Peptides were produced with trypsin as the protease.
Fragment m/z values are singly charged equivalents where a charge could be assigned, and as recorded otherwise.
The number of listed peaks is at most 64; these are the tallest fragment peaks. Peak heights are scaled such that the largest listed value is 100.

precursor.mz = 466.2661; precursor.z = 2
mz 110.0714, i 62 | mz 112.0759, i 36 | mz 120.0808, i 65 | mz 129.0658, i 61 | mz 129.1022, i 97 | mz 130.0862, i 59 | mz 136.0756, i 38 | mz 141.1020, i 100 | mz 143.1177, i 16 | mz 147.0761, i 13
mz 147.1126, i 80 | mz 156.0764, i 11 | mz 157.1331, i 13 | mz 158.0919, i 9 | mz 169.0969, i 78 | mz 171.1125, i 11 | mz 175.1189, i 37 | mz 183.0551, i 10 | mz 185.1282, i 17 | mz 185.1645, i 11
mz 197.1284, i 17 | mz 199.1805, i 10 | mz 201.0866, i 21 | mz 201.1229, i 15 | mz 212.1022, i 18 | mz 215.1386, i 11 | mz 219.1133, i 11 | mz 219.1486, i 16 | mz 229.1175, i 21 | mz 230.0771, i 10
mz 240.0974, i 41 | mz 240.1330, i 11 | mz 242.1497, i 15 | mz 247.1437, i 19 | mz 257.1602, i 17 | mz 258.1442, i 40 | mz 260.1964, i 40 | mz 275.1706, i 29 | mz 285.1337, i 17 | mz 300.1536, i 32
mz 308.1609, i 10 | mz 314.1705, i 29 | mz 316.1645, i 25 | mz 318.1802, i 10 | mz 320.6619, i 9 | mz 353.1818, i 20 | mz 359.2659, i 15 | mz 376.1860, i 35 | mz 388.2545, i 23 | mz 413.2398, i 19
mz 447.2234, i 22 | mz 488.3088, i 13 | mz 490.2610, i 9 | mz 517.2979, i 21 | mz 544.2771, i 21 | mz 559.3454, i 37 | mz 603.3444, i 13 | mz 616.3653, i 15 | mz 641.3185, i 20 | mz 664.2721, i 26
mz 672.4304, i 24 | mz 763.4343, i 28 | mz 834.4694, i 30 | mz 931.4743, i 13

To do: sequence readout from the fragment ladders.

The precursor is at m/z 466.2661, its charge is 2+, and its neutral mass is 930.518 Da.

The y-ion series, read from the C-terminus, with a start of 19.018 (water plus a proton):
y1 147.1126: +128.0948 = K
y2 275.1706: +128.0580 = Q
y3 388.2545: +113.0839 = L/I
y4 517.2979: +129.0434 = E
y5 616.3653: +99.0674 = V
y6 763.4343: +147.0690 = F
y7 834.4694: +71.0351 = A
What is left from the last y ion to MH+: 97.06 = P

b series read N-terminus first; origin at a proton (1.007):
b2 169.0969: +168.0896 = perhaps A + P (order unknown)
b3 316.1645: +147.0676 = F
b5 544.2771: +228.1126 = perhaps D + L/I, or E + V, or M + P (order unknown)
MH+ less water exceeds the last b ion by 369.24, corresponding to a gap, left open

Peptide matched to the spectrum: PAFVEIQK, computed mass 930.517 Da. The masses do not tell L from I, so that choice is not read from the ladders.

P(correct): 99%
Fragment matches: imm(F) at 120.0808; y1-H2O at 129.1022; y1-NH3 at 130.0862; a2 at 141.1020; y1 at 147.1126; b2 at 169.0969; y2-H2O at 257.1602; y2-NH3 at 258.1442; y2 at 275.1706; b3 at 316.1645; internal-AFV at 318.1802; internal-FVE at 376.1860; y3 at 388.2545; internal-AFVE at 447.2234; y4 at 517.2979; b5 at 544.2771; y5 at 616.3653; y6 at 763.4343; y7 at 834.4694